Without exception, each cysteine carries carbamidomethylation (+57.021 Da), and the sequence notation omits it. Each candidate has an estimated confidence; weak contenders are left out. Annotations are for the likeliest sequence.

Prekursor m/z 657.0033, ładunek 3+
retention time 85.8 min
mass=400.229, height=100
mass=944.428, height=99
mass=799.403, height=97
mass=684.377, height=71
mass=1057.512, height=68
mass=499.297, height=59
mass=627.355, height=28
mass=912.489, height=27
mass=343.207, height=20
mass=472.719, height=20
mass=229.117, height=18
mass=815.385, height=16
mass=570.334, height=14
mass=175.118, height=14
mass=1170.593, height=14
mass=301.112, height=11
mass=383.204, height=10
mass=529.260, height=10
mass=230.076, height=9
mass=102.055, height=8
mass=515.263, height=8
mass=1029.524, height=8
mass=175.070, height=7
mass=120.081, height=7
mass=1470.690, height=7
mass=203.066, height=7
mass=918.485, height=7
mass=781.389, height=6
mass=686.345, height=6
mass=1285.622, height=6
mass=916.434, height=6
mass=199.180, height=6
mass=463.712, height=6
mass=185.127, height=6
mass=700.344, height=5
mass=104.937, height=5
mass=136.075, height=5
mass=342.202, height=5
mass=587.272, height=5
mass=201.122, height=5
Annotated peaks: y1 175.118, y3 343.207, y4 400.229, y5 499.297, y6 570.334, y7 627.355, y8 684.377, y9 799.403, y10 912.489, b2 203.066, b5 587.272, b6 686.345, b7 815.385, b8 944.428, b8^2 472.719, b9 1057.512, b9^2 529.260, b10 1170.593, b11 1285.622, b14 1470.690, y4-NH3 383.204, y9-H2O 781.389, y18-H2O^2 918.485, b8-H2O^2 463.712, a2 175.070, a8 916.434, a9 1029.524, internal SL 201.122, internal LD 229.117, internal DGG 230.076, internal DGGA 301.112, internal ILD 342.202, immonium E 102.055
Plausible peptides:
#1 DSLDRVEEILDGGAVGPAR (0.99)
Monoisotopic mass: 1967.9912 Da
Precursor error: -1.6 ppm
Intensity explained: 95%
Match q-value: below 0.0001
Source protein: ABC transporter domain-containing protein (AXG93_673s1320, A0A176WKS9)
Position in protein: 886-904
Order not fixed by the main ion series: D1-S2, L3-R5, P17-A18

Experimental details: Sample: Marchantia polymorpha. Conditions of this sample: run type: fraction series; material: thallus with rhizoids; pooled conditions: Tak-1, Tak-2, Mpfer-1, Mpmri-1; extract: strong cation exchange fractionation; fraction: SCX fraction 8. Protease used: trypsin. Peptides were fragmented with HCD and the spectra were recorded on Q Exactive Plus.